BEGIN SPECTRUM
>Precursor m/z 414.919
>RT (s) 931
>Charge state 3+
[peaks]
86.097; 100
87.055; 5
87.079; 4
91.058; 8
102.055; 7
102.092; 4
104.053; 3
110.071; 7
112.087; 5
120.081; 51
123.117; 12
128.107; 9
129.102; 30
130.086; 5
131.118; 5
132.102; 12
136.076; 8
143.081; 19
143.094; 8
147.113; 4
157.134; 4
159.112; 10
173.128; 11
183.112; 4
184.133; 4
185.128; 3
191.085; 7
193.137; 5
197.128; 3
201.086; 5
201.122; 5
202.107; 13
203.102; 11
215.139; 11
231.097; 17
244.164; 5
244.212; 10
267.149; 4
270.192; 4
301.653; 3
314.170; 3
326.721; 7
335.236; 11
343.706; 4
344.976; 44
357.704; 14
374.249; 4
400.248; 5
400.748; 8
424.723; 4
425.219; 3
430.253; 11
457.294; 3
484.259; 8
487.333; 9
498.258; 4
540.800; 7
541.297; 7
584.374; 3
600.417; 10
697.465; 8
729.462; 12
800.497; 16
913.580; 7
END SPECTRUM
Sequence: VTELAELIRAK
Assignment confidence: very high
Modifications: none
Monoisotopic mass: 1241.7343 Da
Matched intensity: 37%
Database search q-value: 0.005
Source protein: Guanylate-binding protein 4 (GBP4, Q96PP9)
Position in protein: 160-170
Peak annotations:
mz,ion
86.097,L/I immonium
129.102,y1-H2O
800.497,y7
729.462,y6
173.128,a2
600.417,y5
487.333,y4
400.748,y7++
102.055,E immonium
913.580,y8
112.087,R-NH3 immonium
201.122,b2
130.086,y1-NH3
147.113,y1
183.112,b2-H2O
374.249,y3
457.294,y8++
314.170,int(ELA)

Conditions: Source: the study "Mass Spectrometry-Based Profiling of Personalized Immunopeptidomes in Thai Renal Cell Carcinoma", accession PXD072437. Taxon: Homo sapiens. Tissue pulverised and lysed; HLA class I complexes immunopurified with W6/32 antibody on Protein G; peptides eluted in 10% acetic acid; offline RP-HPLC into 11 pooled fractions; nano LC-MS/MS on Q Exactive, label-free. Sample conditions: material: kidney tumour tissue; clinical group: renal cell carcinoma; extract: HLA class I immunopeptides (W6/32 immunoprecipitation); fraction: 6. Which protease was used? None; the peptides were measured undigested. Instrument | Q Exactive HF.